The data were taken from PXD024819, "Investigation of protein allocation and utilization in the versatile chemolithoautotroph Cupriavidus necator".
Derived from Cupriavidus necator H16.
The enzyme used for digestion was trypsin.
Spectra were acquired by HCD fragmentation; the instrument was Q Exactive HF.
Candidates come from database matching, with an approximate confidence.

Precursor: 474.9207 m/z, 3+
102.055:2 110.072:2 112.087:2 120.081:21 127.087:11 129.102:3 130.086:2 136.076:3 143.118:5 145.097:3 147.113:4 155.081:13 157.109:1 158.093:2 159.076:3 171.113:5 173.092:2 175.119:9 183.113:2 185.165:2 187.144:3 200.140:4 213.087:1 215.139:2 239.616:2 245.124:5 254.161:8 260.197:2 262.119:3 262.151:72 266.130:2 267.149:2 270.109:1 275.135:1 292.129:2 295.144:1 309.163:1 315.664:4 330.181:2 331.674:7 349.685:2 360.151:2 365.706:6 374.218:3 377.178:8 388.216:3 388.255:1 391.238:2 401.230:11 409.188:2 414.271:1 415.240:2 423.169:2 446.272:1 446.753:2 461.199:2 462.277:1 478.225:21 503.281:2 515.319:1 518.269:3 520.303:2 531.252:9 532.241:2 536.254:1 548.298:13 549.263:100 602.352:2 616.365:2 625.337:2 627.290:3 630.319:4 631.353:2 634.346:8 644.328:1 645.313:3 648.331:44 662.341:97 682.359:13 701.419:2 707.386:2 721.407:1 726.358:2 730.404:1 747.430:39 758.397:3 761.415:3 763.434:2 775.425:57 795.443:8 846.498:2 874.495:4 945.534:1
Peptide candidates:
- RPFFNIVATDSR [high, 99%]
Formula: C64H99N19O18 | Precursor mass error: -0.9 ppm | Intensity explained: 83% | Bonds covered: 10 of 11 | Protein match: Small ribosomal subunit protein bS16 (rpsP, Q0KD81) | Protein positions: 14-25 | Observed mass: 1421.740 Da
Explained peaks:
112.087	imm. R-NH3
120.081	imm. F
143.118	internal VA-CO
145.097	internal AT-CO
155.081	internal AT-H2O
157.109	y(1)-H2O
158.093	y(1)-NH3
171.113	internal VA
173.092	internal AT
175.119	y(1)
239.616	y(4)²⁺
245.124	y(2)-NH3
254.161	b(2)
262.119	internal FN
262.151	y(2)
266.130	y(5)-H2O²⁺
267.149	internal FF-CO
275.135	y(5)²⁺
295.144	internal FF
315.664	y(6)-H2O²⁺
331.674	b(5)²⁺
360.151	y(3)-NH3
377.178	y(3)
388.216	b(6)²⁺
401.230	b(3)
409.188	internal FFN
461.199	y(4)-NH3
478.225	y(4)
520.303	a(4)
531.252	y(5)-H2O
532.241	y(5)-NH3
548.298	b(4)
549.263	y(5)
630.319	y(6)-H2O
634.346	a(5)
644.328	b(5)-H2O
645.313	b(5)-NH3
648.331	y(6)
662.341	b(5)
747.430	a(6)
758.397	b(6)-NH3
761.415	y(7)
775.425	b(6)
846.498	a(7)
874.495	b(7)
945.534	b(8)